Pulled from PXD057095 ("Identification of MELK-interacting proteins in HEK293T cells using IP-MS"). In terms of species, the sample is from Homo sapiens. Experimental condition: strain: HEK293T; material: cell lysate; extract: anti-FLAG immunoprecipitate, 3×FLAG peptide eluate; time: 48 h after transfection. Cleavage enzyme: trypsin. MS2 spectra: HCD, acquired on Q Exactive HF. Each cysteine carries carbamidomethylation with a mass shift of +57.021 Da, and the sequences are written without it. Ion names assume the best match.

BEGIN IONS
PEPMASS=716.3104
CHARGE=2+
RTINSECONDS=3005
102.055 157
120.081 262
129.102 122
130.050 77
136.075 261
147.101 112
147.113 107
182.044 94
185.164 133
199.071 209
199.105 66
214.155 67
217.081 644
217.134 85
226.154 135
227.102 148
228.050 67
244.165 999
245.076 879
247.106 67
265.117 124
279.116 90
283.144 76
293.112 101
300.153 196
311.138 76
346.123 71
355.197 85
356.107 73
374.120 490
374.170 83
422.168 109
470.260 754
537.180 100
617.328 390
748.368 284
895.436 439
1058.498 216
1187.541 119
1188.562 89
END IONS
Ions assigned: 147.113: y1 +K; 244.165: y2 +P; 470.260: y4 +PE; 617.328: y5 +F; 748.368: y6 +M; 895.436: y7 +F; 1058.498: y8 +Y; 1187.541: y9 +E; 245.076: b2 +N[Deamidated]E; 374.120: b3 +E; 537.180: b4 +Y; 129.102: y1-18; 226.154: y2-18; 355.197: y3-18; 228.050: b2-17; 356.107: b3-18; 217.081: a2; 346.123: a3; 199.105: internal-PE-28; 227.102: internal-PE; 265.117: internal-EY-28; 279.116: internal-FM; 283.144: internal-YF-28; 293.112: internal-EY; 311.138: internal-YF; 374.170: internal-FPE; 102.055: imm E; 120.081: imm F; 136.075: imm Y
Rank 1: N[Deamidated]EEYFMFPEPK 95%
Modified residues: deamidation on N1
Calculated monoisotopic mass: 1430.6064 Da
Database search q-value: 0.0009
Protein: Maternal embryonic leucine zipper kinase (MELK, Q14680)
Location: 435-445
Observed mass: 1430.606 Da
Order not fixed by the main ion series: N1-E2, P8-E9